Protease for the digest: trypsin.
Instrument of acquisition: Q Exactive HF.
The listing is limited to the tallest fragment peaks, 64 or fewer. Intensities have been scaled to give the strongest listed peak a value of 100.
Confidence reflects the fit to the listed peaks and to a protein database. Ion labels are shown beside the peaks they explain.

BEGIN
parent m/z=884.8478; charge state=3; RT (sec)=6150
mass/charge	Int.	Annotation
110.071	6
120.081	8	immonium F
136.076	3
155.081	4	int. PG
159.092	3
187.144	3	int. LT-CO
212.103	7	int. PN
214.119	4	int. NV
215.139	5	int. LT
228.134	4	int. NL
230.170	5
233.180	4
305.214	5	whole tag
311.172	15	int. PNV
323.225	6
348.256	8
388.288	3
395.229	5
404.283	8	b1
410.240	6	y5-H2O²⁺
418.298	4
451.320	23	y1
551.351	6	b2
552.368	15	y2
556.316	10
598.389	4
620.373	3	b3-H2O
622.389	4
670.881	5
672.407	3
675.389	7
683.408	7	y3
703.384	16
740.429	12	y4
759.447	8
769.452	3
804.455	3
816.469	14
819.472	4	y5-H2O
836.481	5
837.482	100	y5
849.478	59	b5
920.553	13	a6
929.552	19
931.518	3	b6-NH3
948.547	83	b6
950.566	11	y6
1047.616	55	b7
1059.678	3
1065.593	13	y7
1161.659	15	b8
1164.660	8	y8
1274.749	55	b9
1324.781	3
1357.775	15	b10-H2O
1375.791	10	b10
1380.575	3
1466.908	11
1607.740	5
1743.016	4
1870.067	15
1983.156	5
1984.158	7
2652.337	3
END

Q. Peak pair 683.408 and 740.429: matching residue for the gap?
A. The separation is 57.021, consistent with glycine (G) at residue mass 57.021.

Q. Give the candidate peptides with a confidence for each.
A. [+304.2071]-VFSPNVVNLTLVDLPGMTK[+304.2071], probability 0.99